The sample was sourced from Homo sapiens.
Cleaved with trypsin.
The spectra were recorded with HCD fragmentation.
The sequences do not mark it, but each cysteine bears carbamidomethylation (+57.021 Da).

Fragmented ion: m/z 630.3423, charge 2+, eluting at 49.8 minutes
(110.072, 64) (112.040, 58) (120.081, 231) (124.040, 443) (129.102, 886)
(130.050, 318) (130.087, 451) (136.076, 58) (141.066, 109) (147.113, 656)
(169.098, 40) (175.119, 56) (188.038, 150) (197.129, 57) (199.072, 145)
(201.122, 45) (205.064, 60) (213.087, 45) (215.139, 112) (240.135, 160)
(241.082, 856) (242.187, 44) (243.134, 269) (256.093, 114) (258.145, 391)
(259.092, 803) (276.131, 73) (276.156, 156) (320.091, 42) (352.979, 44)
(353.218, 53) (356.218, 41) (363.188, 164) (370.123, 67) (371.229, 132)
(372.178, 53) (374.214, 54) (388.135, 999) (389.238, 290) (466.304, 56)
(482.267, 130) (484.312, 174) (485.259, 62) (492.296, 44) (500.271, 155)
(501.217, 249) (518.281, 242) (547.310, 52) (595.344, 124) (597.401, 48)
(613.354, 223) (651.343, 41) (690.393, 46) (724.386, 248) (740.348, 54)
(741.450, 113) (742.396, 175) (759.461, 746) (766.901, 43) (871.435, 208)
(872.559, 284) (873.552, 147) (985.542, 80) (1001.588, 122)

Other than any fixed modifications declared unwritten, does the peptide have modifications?
Yes, the peptide has acetylation on the N-terminus.

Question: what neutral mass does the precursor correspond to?
1258.670 Da [(m/z − 1.00728) × 2].

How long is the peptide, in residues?
10 amino acid residues.

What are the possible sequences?
[Acetyl]-SEEIKIELEK
Probability: 99%

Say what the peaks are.
y(1) 147.113, y(2) 276.156, y(3) 389.238, y(4) 518.281, y(6) 759.461, y(8) 1001.588, b(1) 130.050, b(2) 259.092, b(3) 388.135, b(4) 501.217, b(6) 742.396, b(7) 871.435, y(1)-H2O 129.102, y(1)-NH3 130.087, y(2)-H2O 258.145, y(3)-H2O 371.229, y(4)-H2O 500.271, y(5)-H2O 613.354, y(6)-H2O 741.450, y(8)-H2O++ 492.296, b(2)-H2O 241.082, b(3)-H2O 370.123, b(6)-H2O 724.386, b(6)-NH3++ 363.188, int. EI-CO 215.139, int. IK 242.187, int. EI 243.134, int. IEL 356.218, int. EEI 372.178, int. EIKI 484.312, int. IELE 485.259

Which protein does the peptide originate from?
HAUS augmin-like complex subunit 1 (HAUS1, Q96CS2), residues 133 to 142.

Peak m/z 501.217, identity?
Peak at m/z 501.217, assigned b(4): the first 4 residues (SEEI), charge 1+.